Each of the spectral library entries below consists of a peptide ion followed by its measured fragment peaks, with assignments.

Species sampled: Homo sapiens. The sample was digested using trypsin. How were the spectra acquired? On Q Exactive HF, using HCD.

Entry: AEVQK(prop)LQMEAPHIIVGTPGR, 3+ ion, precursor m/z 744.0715
173.0925	311	a2
175.1196	172	y1
201.0875	919	b2
201.1215	199	?
228.1346	256	internal VQ
229.1176	95	internal EV
235.1199	210	internal PH
242.1506	166	internal LQ
244.0921	79	?
245.1614	80	?
270.2180	145	internal K(prop)L-CO
296.1607	336	?
298.2133	111	internal K(prop)L
300.1555	209	b3
303.2526	87	?
312.1669	99	y3-NH3
313.1880	192	internal QK(prop)
329.1931	291	y3
389.1494	80	internal QME
409.2459	130	?
412.2571	264	internal VQK(prop)
419.2397	75	internal APHI
426.2717	204	internal QK(prop)L
428.2143	110	b4
430.2392	86	y4
475.2833	220	y9++
487.2629	519	y5
523.8098	378	y10++
537.3069	79	?
551.2791	81	?
559.3298	145	y11++
586.3315	556	y6
612.3366	247	b5
623.8459	85	y12++
624.3641	119	?
628.3430	413	?
638.3547	173	?
665.7062	82	?
668.3447	114	?
689.3707	428	y13++
699.4170	850	y7
725.4256	74	b6
753.4000	350	y14++
759.4123	104	?
791.4066	144	?
807.3877	74	?
809.9417	527	y15++
812.5022	406	y8
828.4500	78	?
893.4882	79	y16-NH3++
902.0048	317	y16++
920.4794	121	?
933.5887	114	?
949.5626	177	y9
957.5245	193	y17-NH3++
966.5396	88	?
1032.5997	82	?
1033.5641	79	?
1046.6130	999	y10
1117.6525	344	y11
1246.6893	231	y12
1377.7297	237	y13
1505.8054	91	y14
1618.8783	84	y15
Confidence in the match: very likely, 90%

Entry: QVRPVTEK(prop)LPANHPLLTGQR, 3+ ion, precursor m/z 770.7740
175.1192	153	y1
185.0921	73	?
212.1033	68	?
213.0875	46	?
230.1141	80	?
283.1411	90	internal PAN
303.2528	65	?
326.1460	61	?
335.7037	58	?
384.2355	58	b3
392.2039	64	?
392.7374	59	y7++
433.7640	299	?
444.2478	58	?
461.2512	106	y4
488.7827	87	b8-H2O++
491.2783	82	?
493.2068	42	?
497.7891	126	b8++
554.3311	51	b9++
574.3314	70	y5
593.8240	49	y11-NH3++
602.3352	284	y11++
657.3177	69	?
670.3976	54	?
687.4158	73	y6
727.3702	62	?
741.4223	42	?
741.9276	82	y13-H2O++
750.4349	60	?
755.4210	46	b13-NH3++
759.0974	43	?
763.9257	122	b13++
764.7859	72	?
765.1017	205	precursor-NH3+++
765.7081	160	?
767.4412	44	y7-NH3
784.4686	999	y7
791.8887	78	?
810.4492	124	b7
827.4753	314	?
857.4131	123	?
866.5218	276	?
892.9264	121	?
921.5280	132	y8
936.4475	134	?
981.5515	64	?
984.9734	372	?
994.5708	223	b8
1035.5750	132	y9
1041.9929	166	?
1044.5856	67	?
1079.6580	198	a9
1092.5115	56	?
1103.4132	78	?
1104.4304	42	?
1106.5997	69	y10
1107.6519	442	b9
1186.6399	60	y11-NH3
1203.6643	408	y11
1275.7457	52	b11
1372.7717	44	b12-NH3
1389.7870	221	b12
1391.7750	61	?
Confidence in the match: very likely, 90%

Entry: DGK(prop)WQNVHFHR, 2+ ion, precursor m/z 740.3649
110.0719	77	Imm-H
129.1028	111	?
136.0762	94	?
140.1073	912	?
157.1339	129	?
159.0921	75	Imm-W
175.1194	501	y1
190.0827	50	?
201.1237	49	?
235.1458	52	?
242.1511	74	internal GK(prop)
249.0988	164	?
263.1398	42	?
282.1817	198	?
299.1376	64	?
300.1912	72	?
312.1783	375	y2
315.1455	45	internal WQ
320.1360	198	?
327.1328	54	?
339.1668	96	b3-H2O
350.1734	41	?
357.1774	999	b3
429.1868	55	internal WQN
441.1767	75	?
455.2046	66	?
459.2471	409	y3
483.1994	67	?
529.3474	65	?
543.2560	120	b4
553.7672	69	y8-NH3++
562.2808	175	y8++
596.3057	550	y4
612.2394	80	?
642.4324	52	?
654.3468	65	y9++
671.3137	47	b5
674.3421	43	y10-NH3++
682.8532	163	y10++
695.3755	190	y5
707.4016	64	?
729.4639	132	?
730.8878	89	?
731.3644	133	precursor-H2O++
731.8553	186	precursor-NH3++
771.4536	43	?
785.3578	45	b6
792.3950	50	y6-NH3
809.4174	409	y6
866.5279	151	?
884.4202	79	b7
920.4511	115	y7-NH3
937.4759	485	y7
941.5584	41	?
949.4420	41	?
995.5669	82	?
1021.4851	110	b8
1106.5299	69	y8-NH3
1123.5576	523	y8
1140.5635	44	a9
1158.6222	58	?
1168.5569	69	b9
1239.7185	41	?
1305.6198	44	b10
Confidence in the match: very likely, 90%